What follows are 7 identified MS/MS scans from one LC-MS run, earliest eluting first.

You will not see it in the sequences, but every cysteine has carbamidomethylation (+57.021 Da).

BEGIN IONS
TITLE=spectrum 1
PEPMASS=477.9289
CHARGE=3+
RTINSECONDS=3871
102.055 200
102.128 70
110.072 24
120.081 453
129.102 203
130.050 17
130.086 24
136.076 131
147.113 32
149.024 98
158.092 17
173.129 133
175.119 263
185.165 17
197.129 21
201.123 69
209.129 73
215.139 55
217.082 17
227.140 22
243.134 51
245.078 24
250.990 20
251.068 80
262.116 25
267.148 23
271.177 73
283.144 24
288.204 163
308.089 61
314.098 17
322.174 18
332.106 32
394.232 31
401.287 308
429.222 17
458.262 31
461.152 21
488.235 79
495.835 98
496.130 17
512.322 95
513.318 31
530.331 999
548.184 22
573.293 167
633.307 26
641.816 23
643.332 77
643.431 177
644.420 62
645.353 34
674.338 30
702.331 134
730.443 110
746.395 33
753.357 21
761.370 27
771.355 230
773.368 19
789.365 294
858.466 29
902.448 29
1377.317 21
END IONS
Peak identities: y1 = 175.119, y2 = 288.204, y3 = 401.287, y4 = 530.331, y6 = 730.443, b4 = 458.262, b5 = 573.293, b6 = 702.331, b7 = 789.365, b8 = 902.448, y1-NH3 = 158.092, y2-NH3 = 271.177, y4-H2O = 512.322, y11-H2O^2+ = 643.332, b7-H2O = 771.355, a6 = 674.338, a7 = 761.370, int(IS-CO) = 173.129, int(IS) = 201.123, int(IE-CO) = 215.139, int(SE) = 217.082, int(IE) = 243.134, int(ED) = 245.078, int(SEDE) = 461.152, E immonium = 102.055
Suggested sequence: KISEDESIEILR
How sure: 99%
Alternative assignments: nothing close
Elemental formula: C61H106N16O23; Calculated mass: 1430.7617 Da; Bond coverage: 8 of 11; Source protein: Putative vitellogenin-1 (A0A4D5RGV6); Stretches of unproven order: K1-E4

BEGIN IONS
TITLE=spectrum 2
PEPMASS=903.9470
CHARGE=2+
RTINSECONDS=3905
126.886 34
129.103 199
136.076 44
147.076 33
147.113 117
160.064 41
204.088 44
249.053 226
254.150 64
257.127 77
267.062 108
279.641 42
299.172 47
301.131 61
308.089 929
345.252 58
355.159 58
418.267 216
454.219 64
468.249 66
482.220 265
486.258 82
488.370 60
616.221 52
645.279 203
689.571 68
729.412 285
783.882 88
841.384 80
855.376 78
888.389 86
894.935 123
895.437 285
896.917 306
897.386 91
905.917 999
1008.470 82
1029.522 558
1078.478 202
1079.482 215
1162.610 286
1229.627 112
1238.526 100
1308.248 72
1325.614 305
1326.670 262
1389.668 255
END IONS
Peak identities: y1 = 147.113, y4 = 418.267, y7 = 729.412, y11 = 1162.610, b4 = 482.220, b5 = 645.279, b9 = 1078.478, y1-H2O = 129.103, prec-H2O^2+ = 894.935, prec-NH3^2+ = 895.437, Y immonium = 136.076, b9 iso1 = 1079.482
Suggested sequence: ICAHYTFGQPVDGTLK
How sure: 90%
Alternative assignments: nothing close
Elemental formula: C81H123N21O24S; Calculated mass: 1805.8771 Da; Bond coverage: 5 of 15; Stretches of unproven order: I1-H4, T6-Q9, P10-D12, G13-L15

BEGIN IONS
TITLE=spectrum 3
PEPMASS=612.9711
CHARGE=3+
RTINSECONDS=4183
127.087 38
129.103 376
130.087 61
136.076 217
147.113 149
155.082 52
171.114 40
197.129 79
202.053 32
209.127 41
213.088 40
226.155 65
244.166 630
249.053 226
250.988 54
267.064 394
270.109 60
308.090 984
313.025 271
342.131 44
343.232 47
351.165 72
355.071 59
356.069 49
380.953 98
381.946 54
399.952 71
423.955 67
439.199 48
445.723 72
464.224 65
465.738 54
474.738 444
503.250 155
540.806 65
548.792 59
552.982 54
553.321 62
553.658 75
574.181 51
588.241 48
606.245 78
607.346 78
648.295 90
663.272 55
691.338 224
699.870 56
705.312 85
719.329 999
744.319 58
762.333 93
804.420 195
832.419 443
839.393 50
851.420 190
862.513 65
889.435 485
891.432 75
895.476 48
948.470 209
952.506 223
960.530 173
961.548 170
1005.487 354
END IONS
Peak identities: y1 = 147.113, y2 = 244.166, y3 = 343.232, y5 = 607.346, y7 = 851.420, y8 = 948.470, y8^2+ = 474.738, y9 = 1005.487, y9^2+ = 503.250, b5 = 648.295, b6 = 719.329, b7 = 832.419, b8 = 889.435, y1-H2O = 129.103, y1-NH3 = 130.087, y2-H2O = 226.155, y8-H2O^2+ = 465.738, b6-H2O^2+ = 351.165, a6 = 691.338, a7 = 804.420, int(GP-CO) = 127.087, int(GP) = 155.082, int(LG) = 171.114, int(VP) = 197.129, int(PD) = 213.088, int(GPD) = 270.109, int(PDE) = 342.131, int(PDETY) = 606.245, int(PDETYV) = 705.312, Y immonium = 136.076
Suggested sequence: RPCFSALGPDETYVPK
How sure: 99%
Alternative assignments: nothing close
Elemental formula: C82H125N21O25S; Calculated mass: 1835.8876 Da; Bond coverage: 9 of 15; Source protein: Albumin (ALB, P49065); Stretches of unproven order: R1-S5, D10-E11, T12-Y13

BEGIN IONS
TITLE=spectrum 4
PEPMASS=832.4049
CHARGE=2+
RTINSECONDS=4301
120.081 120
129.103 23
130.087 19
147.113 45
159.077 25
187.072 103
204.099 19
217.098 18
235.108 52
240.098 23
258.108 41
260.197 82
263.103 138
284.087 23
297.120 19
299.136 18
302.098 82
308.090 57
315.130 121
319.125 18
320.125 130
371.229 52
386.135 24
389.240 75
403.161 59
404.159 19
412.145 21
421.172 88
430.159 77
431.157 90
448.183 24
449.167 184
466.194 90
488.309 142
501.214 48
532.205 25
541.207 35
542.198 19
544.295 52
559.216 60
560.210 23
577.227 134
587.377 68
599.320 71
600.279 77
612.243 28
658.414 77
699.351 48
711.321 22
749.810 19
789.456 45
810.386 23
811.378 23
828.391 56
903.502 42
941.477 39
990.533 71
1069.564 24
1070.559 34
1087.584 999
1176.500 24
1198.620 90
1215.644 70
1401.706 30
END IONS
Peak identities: y1 = 147.113, y2 = 260.197, y3 = 389.240, y4 = 488.309, y5 = 587.377, y6 = 658.414, y7 = 789.456, y8 = 903.502, y9 = 990.533, y10 = 1087.584, y10^2+ = 544.295, y11 = 1215.644, y13 = 1401.706, b2 = 263.103, b3 = 320.125, b4 = 449.167, b5 = 577.227, b11 = 1176.500, y1-H2O = 129.103, y1-NH3 = 130.087, y3-H2O = 371.229, y10-H2O = 1069.564, y10-NH3 = 1070.559, y11-NH3 = 1198.620, y11-H2O^2+ = 599.320, b4-H2O = 431.157, b5-H2O = 559.216, a2 = 235.108, a4 = 421.172, int(GE-CO) = 159.077, int(GE) = 187.072, int(EQ-H2O) = 240.098, int(EQ) = 258.108, int(DGE-H2O) = 284.087, int(GEQ-H2O) = 297.120, int(PSN) = 299.136, int(DGE) = 302.098, int(GEQ) = 315.130, int(SNMA) = 404.159, int(DGEQ) = 430.159, int(PSNMA) = 501.214, int(PSNMAV) = 600.279, F immonium = 120.081
Suggested sequence: FDGEQPSNMAVVELK
How sure: 99%
Alternative assignments: nothing close
Elemental formula: C72H114N18O25S; Calculated mass: 1662.7923 Da; Bond coverage: 13 of 14; Stretches of unproven order: F1-D2

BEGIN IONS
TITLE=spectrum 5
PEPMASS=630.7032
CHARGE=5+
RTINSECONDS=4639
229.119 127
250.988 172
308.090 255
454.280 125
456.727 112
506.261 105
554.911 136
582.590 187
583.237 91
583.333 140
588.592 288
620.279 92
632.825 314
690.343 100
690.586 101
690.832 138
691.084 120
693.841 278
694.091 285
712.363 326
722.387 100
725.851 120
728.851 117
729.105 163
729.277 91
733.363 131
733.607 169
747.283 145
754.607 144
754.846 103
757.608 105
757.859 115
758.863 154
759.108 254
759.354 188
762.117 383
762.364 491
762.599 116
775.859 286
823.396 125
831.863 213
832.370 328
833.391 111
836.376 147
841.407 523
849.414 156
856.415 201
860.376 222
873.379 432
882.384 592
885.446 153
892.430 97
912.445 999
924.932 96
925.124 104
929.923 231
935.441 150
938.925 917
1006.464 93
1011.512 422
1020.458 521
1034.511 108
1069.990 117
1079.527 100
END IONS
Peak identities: y4 = 454.280, y6 = 712.363, y7 = 841.407, y8 = 912.445, y8^2+ = 456.727, y9 = 1011.512, y9^2+ = 506.261, b9 = 1079.527, b14^2+ = 831.863, b14^3+ = 554.911, b15^2+ = 882.384, b15^3+ = 588.592, b16^2+ = 938.925, b17^2+ = 1020.458, b18^2+ = 1069.990, y7-H2O = 823.396, b6-H2O = 762.364, b15-H2O^2+ = 873.379, b16-H2O^2+ = 929.923, b14^2+ iso1 = 832.370
Suggested sequence: [Gln->pyro-Glu]-QFHVREEGLHGNCDTLYVVAEEEGHLK
How sure: 90%
Alternative assignments: nothing close
Elemental formula: C137H205N39O45S; Calculated mass: 3148.4672 Da; Bond coverage: 10 of 26; Stretches of unproven order: Q1-L9, H10-D14, G24-K27

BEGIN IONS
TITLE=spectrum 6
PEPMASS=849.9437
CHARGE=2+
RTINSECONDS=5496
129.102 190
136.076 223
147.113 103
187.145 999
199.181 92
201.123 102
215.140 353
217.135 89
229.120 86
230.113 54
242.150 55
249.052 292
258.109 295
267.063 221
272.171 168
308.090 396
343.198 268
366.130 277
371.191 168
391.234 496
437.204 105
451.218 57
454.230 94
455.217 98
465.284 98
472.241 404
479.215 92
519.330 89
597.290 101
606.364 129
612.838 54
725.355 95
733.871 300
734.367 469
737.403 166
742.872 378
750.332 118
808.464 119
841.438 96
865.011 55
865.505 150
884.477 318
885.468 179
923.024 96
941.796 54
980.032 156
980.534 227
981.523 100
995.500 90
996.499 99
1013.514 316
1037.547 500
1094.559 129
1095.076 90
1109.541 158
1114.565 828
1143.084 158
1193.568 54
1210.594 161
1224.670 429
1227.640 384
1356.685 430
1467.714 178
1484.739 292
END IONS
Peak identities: y1 = 147.113, y3 = 391.234, y4 = 519.330, y5 = 606.364, y6 = 737.403, y7 = 884.477, y8 = 1013.514, y9 = 1114.565, y10 = 1227.640, y11 = 1356.685, y12 = 1484.739, y12^2+ = 742.872, b2 = 215.140, b3 = 343.198, b4 = 472.241, y1-H2O = 129.102, y8-H2O = 995.500, y12-NH3 = 1467.714, y12-H2O^2+ = 733.871, y12-NH3^2+ = 734.367, b4-H2O = 454.230, b4-NH3 = 455.217, a2 = 187.145, prec-NH3^2+ = 841.438, int(QE-CO) = 230.113, int(IQ) = 242.150, int(QE) = 258.109, int(IQE) = 371.191, y8-H2O iso1 = 996.499
Suggested sequence: TIQELTEFMSKPFK
How sure: 99%
Alternative assignments: nothing close
Elemental formula: C78H123N17O23S; Calculated mass: 1697.8698 Da; Bond coverage: 11 of 13; Source protein: Putative vitellogenin-1 (A0A4D5RGV6); Stretches of unproven order: T1-I2, P12-F13

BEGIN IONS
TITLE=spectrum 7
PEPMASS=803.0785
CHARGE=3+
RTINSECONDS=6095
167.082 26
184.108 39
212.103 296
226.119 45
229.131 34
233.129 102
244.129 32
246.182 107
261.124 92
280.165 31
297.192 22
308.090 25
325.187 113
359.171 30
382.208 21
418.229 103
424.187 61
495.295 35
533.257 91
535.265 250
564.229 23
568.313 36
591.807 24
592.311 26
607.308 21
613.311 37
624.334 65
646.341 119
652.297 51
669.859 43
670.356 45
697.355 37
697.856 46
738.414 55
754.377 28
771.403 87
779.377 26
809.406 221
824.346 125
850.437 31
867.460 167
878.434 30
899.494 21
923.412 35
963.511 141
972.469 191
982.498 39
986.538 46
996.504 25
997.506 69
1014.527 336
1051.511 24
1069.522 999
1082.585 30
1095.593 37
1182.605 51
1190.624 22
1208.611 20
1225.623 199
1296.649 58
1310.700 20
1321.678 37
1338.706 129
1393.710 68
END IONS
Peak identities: y2 = 246.182, y4 = 418.229, y5 = 533.257, y6 = 646.341, y7 = 809.406, y8 = 972.469, y9 = 1069.522, y9^2+ = 535.265, y10 = 1182.605, y10^2+ = 591.807, y11 = 1296.649, y12 = 1393.710, y12^2+ = 697.355, b2 = 244.129, b5 = 568.313, b7 = 738.414, b8 = 867.460, b9 = 1014.527, b11 = 1225.623, b11^2+ = 613.311, b12 = 1338.706, b12^2+ = 669.859, y9-H2O = 1051.511, b2-H2O = 226.119, b8-NH3 = 850.437, b9-NH3 = 997.506, b12-NH3 = 1321.678, a9 = 986.538, int(PN-CO) = 184.108, int(PN) = 212.103, int(PY-CO) = 233.129, int(PY) = 261.124, int(PNL) = 325.187, int(FPN) = 359.171, int(PNLG) = 382.208, int(PYY) = 424.187, int(PNLGL) = 495.295, int(PNLGLE) = 624.334, int(PYYLD) = 652.297, y10^2+ iso1 = 592.311, b12^2+ iso1 = 670.356, y12^2+ iso1 = 697.856
Suggested sequence: DKPNLGLEFPNLPYYLDGDVK
How sure: 99%
Alternative assignments: nothing close
Elemental formula: C112H167N25O34; Calculated mass: 2406.2107 Da; Bond coverage: 14 of 20; Source protein: Glutathione S-transferase (8040897, B7QGH2); Stretches of unproven order: D1-K2, P3-L5, G6-L7, G18-D19, V20-K21

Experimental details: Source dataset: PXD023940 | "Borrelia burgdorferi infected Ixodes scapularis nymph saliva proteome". The study identifies saliva proteins secreted by Ixodes scapularis nymph ticks, uninfected or infected with Borrelia burgdorferi, to find candidates linked to Lyme disease transmission. Saliva was collected non-invasively from unfed nymphs, from nymphs fed on rabbits every 12 h through 72 h, and from replete-fed nymphs. Each time point was analysed by LC-MS/MS in triplicate. Recorded for this sample: organism: Ixodes scapularis; material: saliva. Peptides were generated by digestion with trypsin. The spectra were recorded on Q Exactive.